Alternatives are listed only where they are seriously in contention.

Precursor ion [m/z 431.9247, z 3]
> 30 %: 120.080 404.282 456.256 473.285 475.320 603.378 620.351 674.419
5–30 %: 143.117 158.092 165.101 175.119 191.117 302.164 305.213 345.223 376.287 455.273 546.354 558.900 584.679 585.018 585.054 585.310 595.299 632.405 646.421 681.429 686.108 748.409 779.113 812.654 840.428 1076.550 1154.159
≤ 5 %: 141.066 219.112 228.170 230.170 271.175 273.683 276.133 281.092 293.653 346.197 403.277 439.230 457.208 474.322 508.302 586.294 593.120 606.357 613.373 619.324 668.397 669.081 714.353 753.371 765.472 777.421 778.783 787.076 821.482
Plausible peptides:
#1 [+304.2071]-VAAGAFQGLR, probability 0.99
Monoisotopic mass: 1292.7526 Da
Precursor error: -0.2 ppm
Explained intensity: 70%
Bond coverage: 8 of 9
Protein match: Leucine-rich alpha-2-glycoprotein (LRG1, P02750)
Taxon: Homo sapiens
Ions assigned: 120.080: immonium F, 158.092: y1-NH3, 175.119: y1, 191.117: internal AF-CO, 219.112: internal AF, 271.175: y2-NH3, 276.133: internal FQ, 302.164: y5-NH3++, 305.213: whole tag, 345.223: y3, 346.197: y6++, 376.287: a1, 404.282: b1, 455.273: y4-H2O, 456.256: y4-NH3, 473.285: y4, 475.320: b2, 546.354: b3, 603.378: b4, 620.351: y5, 646.421: a5, 674.419: b5, 748.409: y7, 821.482: b6

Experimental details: The sample comes from Homo sapiens. Sample details: run type: fraction series; material: spinal cord tissue; extract: high-pH reversed-phase peptide fraction; fraction: 05. Proteins were subjected to digestion with trypsin. Instrument: Orbitrap Astral; fragmentation: HCD.